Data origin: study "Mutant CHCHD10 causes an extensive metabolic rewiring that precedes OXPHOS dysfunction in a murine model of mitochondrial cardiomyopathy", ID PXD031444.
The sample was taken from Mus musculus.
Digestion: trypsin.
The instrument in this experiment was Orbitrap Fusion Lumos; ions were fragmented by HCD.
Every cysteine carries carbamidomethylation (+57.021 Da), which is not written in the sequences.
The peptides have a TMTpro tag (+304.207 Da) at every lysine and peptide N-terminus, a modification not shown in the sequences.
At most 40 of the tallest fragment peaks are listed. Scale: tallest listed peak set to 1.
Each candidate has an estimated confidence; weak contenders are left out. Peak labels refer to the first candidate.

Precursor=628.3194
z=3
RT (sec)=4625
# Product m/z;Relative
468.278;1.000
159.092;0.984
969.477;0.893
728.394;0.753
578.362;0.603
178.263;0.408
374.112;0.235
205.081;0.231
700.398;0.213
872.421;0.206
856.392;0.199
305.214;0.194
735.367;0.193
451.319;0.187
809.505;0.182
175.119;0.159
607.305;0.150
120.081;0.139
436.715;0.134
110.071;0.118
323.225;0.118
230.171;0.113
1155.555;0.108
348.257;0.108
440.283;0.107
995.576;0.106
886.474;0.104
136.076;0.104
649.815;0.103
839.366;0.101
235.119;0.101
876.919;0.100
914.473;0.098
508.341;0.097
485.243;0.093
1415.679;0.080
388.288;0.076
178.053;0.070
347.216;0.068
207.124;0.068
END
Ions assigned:
607.305	y_5
735.367	y_6
872.421	y_7
436.715	y_7++
969.477	y_8
485.243	y_8++
1155.555	y_9
1415.679	y_11
468.278	b_1
728.394	b_3
914.473	b_4
440.283	a_1
700.398	a_3
886.474	a_4
207.124	internal PH-CO
235.119	internal PH
110.071	H immonium
136.076	Y immonium
159.092	W immonium
305.214	tag ion
Match: YPYWPHQPIENL with a sodium ion in place of a proton (+21.982 Da) (unlocalised) (confidence 90%)
Protein match: ATP synthase peripheral stalk subunit d, mitochondrial (Atp5pd, Q9DCX2) | Location: 150-161